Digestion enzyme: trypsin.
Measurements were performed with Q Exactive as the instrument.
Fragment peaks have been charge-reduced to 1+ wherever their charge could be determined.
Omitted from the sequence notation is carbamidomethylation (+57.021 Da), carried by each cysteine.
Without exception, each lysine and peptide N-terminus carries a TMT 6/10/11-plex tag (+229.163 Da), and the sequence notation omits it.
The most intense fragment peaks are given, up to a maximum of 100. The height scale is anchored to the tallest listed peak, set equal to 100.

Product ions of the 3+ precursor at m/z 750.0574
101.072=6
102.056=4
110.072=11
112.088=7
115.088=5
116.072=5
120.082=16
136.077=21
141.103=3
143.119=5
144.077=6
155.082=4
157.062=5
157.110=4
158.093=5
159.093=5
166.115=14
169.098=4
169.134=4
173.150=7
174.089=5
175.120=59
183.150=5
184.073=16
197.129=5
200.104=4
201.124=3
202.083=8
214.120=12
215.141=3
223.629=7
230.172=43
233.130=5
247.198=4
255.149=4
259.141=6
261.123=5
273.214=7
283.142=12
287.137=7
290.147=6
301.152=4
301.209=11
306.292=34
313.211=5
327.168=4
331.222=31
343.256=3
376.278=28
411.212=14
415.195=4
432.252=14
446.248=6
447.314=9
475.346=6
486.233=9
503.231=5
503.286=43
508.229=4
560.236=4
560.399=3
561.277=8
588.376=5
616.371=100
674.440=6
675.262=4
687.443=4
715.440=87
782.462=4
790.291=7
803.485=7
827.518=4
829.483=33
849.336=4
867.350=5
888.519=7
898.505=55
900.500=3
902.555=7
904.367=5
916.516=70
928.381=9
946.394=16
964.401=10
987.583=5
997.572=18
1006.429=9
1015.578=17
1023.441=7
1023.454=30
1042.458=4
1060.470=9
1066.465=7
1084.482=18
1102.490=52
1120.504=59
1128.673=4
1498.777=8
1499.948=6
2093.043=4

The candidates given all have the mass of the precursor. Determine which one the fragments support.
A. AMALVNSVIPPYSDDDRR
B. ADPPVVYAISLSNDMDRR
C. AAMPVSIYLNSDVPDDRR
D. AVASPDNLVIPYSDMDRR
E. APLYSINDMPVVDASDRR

AMALVNSVIPPYSDDDRR (A).

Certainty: very high
Fragment matches:
112.088: imm. R-NH3
136.077: imm. Y
157.110: y1-H2O
158.093: y1-NH3
166.115: y2 2+
174.089: NS-CO internal
175.120: y1
184.073: NS-H2O internal
202.083: NS internal
214.120: VN internal
223.629: y3 2+
230.172: cleaved tag
233.130: PY-CO internal
261.123: PY internal
273.214: a1
283.142: VNS-H2O internal
301.152: VNS internal
301.209: b1
313.211: y2-H2O
331.222: y2
432.252: b2
446.248: y3
503.231: y8-H2O 2+
503.286: b3
560.236: PPYSD internal
561.277: y4
588.376: a4
616.371: b4
675.262: PPYSDD internal
687.443: a5
715.440: b5
829.483: b6
888.519: a7
898.505: b7-H2O
916.516: b7
987.583: a8
997.572: b8-H2O
1006.429: y8-NH3
1015.578: b8
1023.454: y8
1102.490: y9-H2O
1120.504: y9
1128.673: b9